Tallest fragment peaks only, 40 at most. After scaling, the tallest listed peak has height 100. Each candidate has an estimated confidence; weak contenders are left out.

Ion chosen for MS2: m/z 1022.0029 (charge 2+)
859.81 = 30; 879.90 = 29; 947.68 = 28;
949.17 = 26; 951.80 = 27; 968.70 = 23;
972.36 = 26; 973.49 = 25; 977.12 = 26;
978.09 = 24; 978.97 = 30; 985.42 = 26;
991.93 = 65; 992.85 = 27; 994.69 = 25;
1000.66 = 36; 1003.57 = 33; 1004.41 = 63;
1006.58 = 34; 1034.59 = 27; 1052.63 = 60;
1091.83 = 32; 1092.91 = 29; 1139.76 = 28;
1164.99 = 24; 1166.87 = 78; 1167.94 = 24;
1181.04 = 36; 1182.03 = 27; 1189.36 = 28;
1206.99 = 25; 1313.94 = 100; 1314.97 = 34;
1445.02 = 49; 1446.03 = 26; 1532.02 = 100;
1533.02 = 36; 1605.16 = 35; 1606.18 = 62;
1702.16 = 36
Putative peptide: GAGGVGLSMFNTDESIAAFAK
Reliability: 0.90
Molecular formula: C89H139N23O30S
Theoretical neutral mass: 2041.9779 Da
Error: +6.5 ppm
Backbone bonds with an ion: 7 of 20
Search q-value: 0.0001
Precursor neutral mass: 2041.991 Da
Order not fixed by the main ion series: G1-V5, G6-L7, D13-K21
Assigned peaks:
859.81,b10-H2O
951.80,y9
991.93,b11
992.85,b11 13C
1052.63,y10
1166.87,y11
1167.94,y11 13C
1313.94,y12
1314.97,y12 13C
1445.02,y13
1446.03,y13 13C
1532.02,y14
1533.02,y14 13C
1702.16,y16

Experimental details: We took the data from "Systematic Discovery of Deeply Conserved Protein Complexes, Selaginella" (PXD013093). Taxonomy: Selaginella moellendorffii. The peptides come from proteins digested with trypsin. MS used: Orbitrap Fusion Lumos. MS2 resolution: low (0.5 m/z tolerance).